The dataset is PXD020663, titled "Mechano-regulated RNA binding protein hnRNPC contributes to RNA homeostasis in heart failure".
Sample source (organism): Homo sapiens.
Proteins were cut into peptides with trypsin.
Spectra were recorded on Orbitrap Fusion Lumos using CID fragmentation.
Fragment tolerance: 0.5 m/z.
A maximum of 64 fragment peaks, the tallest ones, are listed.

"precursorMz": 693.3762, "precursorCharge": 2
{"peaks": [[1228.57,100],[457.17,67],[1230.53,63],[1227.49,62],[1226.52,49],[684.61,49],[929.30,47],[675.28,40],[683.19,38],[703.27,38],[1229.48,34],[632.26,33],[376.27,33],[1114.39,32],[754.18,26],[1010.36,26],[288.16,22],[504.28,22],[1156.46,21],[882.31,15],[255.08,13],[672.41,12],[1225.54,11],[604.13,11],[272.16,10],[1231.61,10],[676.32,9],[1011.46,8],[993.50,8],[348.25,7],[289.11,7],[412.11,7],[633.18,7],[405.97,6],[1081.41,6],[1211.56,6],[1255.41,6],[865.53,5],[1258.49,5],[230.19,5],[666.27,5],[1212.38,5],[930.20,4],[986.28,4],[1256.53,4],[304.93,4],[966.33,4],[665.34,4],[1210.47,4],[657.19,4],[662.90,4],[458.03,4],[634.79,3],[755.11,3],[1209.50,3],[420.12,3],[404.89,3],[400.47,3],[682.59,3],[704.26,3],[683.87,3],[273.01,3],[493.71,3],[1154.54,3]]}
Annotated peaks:
y2-NH3+	255.08
y2+	272.16
a1+	348.25
b1+	376.27
y4+	457.17
y4+ 13C	458.03
b2+	504.28
a3+	604.13
b3+	632.26
b3+ 13C	633.18
y6-H2O+	665.34
y6-NH3+	666.27
a4+	675.28
y6+	683.19
p-H2O++	684.61
b4+	703.27
b4+ 13C	704.26
y7+	754.18
y7+ 13C	755.11
y8+	882.31
b6+	929.30
b6+ 13C	930.20
b7+	986.28
y9-NH3+	993.50
y9+	1010.36
y9+ 13C	1011.46
b8+	1114.39
b9+	1211.56
b9+ 13C	1212.38
Putative peptide: [TMTpro]-AQQAPEGQPR, probability 0.99
Modified residues: a TMTpro tag on the N-terminus
Formula: C52[13C]7H97N17[15N]2O19
Mass error: -0.4 ppm
Explained intensity: 53%
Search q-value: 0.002
Protein match: Perilipin-4 (PLIN4, Q96Q06)
Organism: Homo sapiens